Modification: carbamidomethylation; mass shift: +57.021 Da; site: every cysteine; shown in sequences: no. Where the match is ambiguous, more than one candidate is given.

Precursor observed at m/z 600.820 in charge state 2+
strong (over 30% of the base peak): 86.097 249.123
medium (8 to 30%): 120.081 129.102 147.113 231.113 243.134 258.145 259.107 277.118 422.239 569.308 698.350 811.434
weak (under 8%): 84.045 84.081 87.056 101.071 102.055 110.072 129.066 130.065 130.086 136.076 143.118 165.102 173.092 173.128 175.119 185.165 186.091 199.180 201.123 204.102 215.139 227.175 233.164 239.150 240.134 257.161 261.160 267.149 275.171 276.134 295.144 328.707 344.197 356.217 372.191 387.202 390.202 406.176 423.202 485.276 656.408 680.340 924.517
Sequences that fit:
1) EFILEFFQK, 0.99
Modified residues: none
Elemental formula: C60H85N11O15
Theoretical neutral mass: 1199.6227 Da
Explained intensity: 86%
Cleavages seen: 7 of 8
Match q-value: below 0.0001
Residues the ladder does not order: E1-F2
Ions assigned: 84.05 [immonium E-H2O], 84.08 [immonium K-NH3], 86.10 [immonium L/I], 101.07 [immonium Q], 102.06 [a1+], 120.08 [immonium F], 129.10 [y1-H2O+], 130.09 [y1-NH3+], 147.11 [y1+], 199.18 [IL-CO internal], 215.14 [LE-CO internal], 227.18 [IL internal], 233.16 [FI-CO internal], 243.13 [LE internal], 249.12 [a2+], 257.16 [y2-H2O+], 258.15 [y2-NH3+], 259.11 [b2-H2O+], 261.16 [FI internal], 267.15 [FF-CO internal], 275.17 [y2+], 276.13 [FQ internal], 277.12 [b2+], 295.14 [FF internal], 356.22 [ILE internal], 372.19 [b3-H2O+], 390.20 [b3+], 422.24 [y3+], 423.20 [FFQ internal], 485.28 [b4-H2O+], 569.31 [y4+], 680.34 [y5-H2O+], 698.35 [y5+], 811.43 [y6+], 924.52 [y7+]

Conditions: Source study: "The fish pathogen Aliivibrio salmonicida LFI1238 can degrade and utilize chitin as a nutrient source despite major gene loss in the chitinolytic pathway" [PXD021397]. The sample comes from Aliivibrio salmonicida LFI1238. Experimental condition: strain: LFI1238; medium: minimal medium with 1% beta-chitin as sole carbon source; time: mid-exponential phase. Proteins were subjected to digestion with trypsin. Instrument: Q Exactive; fragmentation: HCD.